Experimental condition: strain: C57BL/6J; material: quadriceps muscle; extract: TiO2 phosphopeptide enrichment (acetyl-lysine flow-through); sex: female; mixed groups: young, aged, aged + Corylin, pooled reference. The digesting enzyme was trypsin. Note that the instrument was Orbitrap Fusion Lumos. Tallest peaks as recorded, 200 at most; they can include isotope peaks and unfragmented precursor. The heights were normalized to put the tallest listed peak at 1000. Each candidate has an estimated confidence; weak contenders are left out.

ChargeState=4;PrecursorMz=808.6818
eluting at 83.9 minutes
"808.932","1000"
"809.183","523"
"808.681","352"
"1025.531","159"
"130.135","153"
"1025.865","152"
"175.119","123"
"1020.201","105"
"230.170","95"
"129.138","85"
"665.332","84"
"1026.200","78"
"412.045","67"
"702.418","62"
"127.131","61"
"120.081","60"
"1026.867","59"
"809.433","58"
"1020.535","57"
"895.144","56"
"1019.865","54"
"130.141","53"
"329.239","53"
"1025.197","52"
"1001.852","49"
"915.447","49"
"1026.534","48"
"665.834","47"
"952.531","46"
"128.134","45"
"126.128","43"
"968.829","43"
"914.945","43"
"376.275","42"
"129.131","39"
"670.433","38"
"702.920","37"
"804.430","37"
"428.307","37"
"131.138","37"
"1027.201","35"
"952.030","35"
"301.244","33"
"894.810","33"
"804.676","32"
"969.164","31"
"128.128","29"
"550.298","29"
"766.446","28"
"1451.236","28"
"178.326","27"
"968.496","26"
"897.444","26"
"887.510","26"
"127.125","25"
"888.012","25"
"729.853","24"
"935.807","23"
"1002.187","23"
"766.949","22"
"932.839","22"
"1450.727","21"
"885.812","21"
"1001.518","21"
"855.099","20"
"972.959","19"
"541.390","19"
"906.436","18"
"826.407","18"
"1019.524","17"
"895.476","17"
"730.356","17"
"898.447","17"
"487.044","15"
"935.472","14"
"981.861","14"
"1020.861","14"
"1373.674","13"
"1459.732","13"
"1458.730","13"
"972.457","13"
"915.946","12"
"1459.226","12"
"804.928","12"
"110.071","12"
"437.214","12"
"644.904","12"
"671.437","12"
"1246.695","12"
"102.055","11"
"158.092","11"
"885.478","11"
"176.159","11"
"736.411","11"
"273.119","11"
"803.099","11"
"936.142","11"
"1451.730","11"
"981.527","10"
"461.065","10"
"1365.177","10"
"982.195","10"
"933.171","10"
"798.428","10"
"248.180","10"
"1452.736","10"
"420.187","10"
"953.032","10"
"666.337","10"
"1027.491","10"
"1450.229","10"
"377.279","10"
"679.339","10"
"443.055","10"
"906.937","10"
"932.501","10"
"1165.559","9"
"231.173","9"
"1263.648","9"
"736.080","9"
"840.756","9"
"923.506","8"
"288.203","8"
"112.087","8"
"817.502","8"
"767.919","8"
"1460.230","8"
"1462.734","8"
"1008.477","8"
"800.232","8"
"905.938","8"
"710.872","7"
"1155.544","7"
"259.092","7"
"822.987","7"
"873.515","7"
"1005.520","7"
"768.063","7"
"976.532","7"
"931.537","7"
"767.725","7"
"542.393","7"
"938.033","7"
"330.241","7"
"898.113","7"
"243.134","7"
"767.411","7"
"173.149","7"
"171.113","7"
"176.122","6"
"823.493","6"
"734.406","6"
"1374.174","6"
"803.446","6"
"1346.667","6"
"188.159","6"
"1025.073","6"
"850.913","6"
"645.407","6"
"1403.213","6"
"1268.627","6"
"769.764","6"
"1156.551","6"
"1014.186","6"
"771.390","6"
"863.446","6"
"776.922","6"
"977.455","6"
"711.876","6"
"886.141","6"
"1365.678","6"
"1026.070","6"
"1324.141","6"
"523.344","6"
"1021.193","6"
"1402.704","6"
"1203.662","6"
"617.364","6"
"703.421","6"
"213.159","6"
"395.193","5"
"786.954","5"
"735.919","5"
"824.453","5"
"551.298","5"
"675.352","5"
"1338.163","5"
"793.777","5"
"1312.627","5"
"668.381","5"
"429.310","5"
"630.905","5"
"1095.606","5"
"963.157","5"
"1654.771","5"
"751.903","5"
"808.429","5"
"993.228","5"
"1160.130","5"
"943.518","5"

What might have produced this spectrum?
{"(tmt)-VVIEFNK(tmt)DQLEEFREAFELFDR": "99%"}

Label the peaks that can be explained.
808.93	precursor++++ isotope
809.18	precursor++++ 2nd isotope
808.68	precursor++++
130.14	tag reporter
175.12	y1
1020.20	b21+++ isotope
230.17	cleaved tag
129.14	tag reporter
665.33	y10++
702.42	b8++
127.13	tag reporter
120.08	F immonium
809.43	precursor++++ 3rd isotope
1020.54	b21+++ 2nd isotope
895.14	b18+++ isotope
1019.87	b21+++
130.14	tag reporter
329.24	b1
915.45	y14++ isotope
665.83	y10++ isotope
952.53	b12++ isotope
128.13	tag reporter
126.13	tag reporter
968.83	y21+++ isotope
914.95	y14++
129.13	tag reporter
670.43	b4
702.92	b8++ isotope
804.43	precursor-NH3++++
428.31	b2
131.14	tag reporter
952.03	b12++
301.24	a1
894.81	b18+++
804.68	precursor-NH3++++ isotope
969.16	y21+++ 2nd isotope
128.13	tag reporter
550.30	y4
766.45	b9++
968.50	y21+++
897.44	y7
887.51	b11++
127.13	tag reporter
888.01	b11++ isotope
729.85	y11++
935.81	y20+++ isotope
766.95	b9++ isotope
932.84	b19+++ isotope
972.96	y15++ isotope
541.39	b3
906.44	y14-NH3++
826.41	y6
895.48	b18+++ 2nd isotope
730.36	y11++ isotope
898.45	y7 isotope
935.47	y20+++
981.86	b20+++ isotope
1020.86	b21+++ 3rd isotope
972.46	y15++
915.95	y14++ 2nd isotope
804.93	precursor-NH3++++ 2nd isotope
437.21	y3
644.90	b7++
671.44	b4 isotope
102.06	E immonium
158.09	y1-NH3
736.41	b14+++ isotope
273.12	y2-NH3
936.14	y20+++ 2nd isotope
981.53	b20+++
982.20	b20+++ 2nd isotope
933.17	b19+++ 2nd isotope
420.19	y3-NH3
953.03	b12++ 2nd isotope
666.34	y10++ 2nd isotope
679.34	y5
906.94	y14-NH3++ isotope
932.50	b19+++
1165.56	y9-NH3
231.17	cleaved tag isotope
736.08	b14+++
112.09	R-NH3 immonium
817.50	b5
1008.48	y8-H2O
905.94	y14-H2O++
259.09	int EE
822.99	b10++
768.06	y16+++ isotope
931.54	b6
767.73	y16+++
542.39	b3 isotope
330.24	b1 isotope
243.13	int IE
176.12	y1 isotope
823.49	b10++ isotope
734.41	int FNK(tmt)D
850.91	y13++
645.41	b7++ isotope
1403.21	y20++ isotope
1402.70	y20++
1203.66	b16++
703.42	b8++ 2nd isotope
213.16	int VI
551.30	y4 isotope
1312.63	y10-NH3
429.31	b2 isotope
943.52	b12-NH3++

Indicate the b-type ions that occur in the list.
b1, b2, b3, b4, b5, b6, b7, b8, b9, b10, b11, b12, b14, b16, b18, b19, b20 and b21.

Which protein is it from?
Myosin light chain 6B (Myl6b, Q8CI43), residues 56 to 77.